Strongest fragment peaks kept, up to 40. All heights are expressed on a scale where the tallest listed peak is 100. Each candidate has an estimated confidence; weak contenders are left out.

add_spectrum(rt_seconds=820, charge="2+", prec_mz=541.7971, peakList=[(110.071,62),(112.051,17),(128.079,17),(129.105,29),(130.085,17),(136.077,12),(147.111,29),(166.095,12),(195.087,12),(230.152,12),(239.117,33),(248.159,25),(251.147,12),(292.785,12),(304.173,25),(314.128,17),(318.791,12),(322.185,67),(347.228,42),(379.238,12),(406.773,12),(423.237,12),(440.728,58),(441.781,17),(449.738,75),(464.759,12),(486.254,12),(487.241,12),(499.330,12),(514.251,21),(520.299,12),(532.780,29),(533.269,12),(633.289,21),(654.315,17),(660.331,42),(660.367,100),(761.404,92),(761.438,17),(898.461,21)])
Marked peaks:
147.11: y1+ +K
248.16: y2+ +T
347.23: y3+ +V
660.37: y6+ +PTD
761.40: y7+ +T
898.46: y8+ +H
449.74: y8++
322.19: b3+ +ALH
423.24: b4+ +T
130.09: y1-NH3+
230.15: y2-H2O+
440.73: y8-H2O++
304.17: b3-H2O+
532.78: p-H2O++
514.25: internal PTDVT
110.07: immonium H
Call: ALHTPTDVTK, probability 99%
Modified residues: none | Elemental formula: C47H79N13O16 | Theoretical neutral mass: 1081.5768 Da | Matched intensity: 63% | Bond coverage: 6 of 9

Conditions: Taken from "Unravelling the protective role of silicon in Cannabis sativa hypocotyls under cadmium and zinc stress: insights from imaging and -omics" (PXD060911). Origin (species): Cannabis sativa. Recorded for this sample: material: hypocotyl; treatment: cadmium + silicon. The sample was digested using trypsin. Mass spectrometer TripleTOF 6600, fragmentation CID.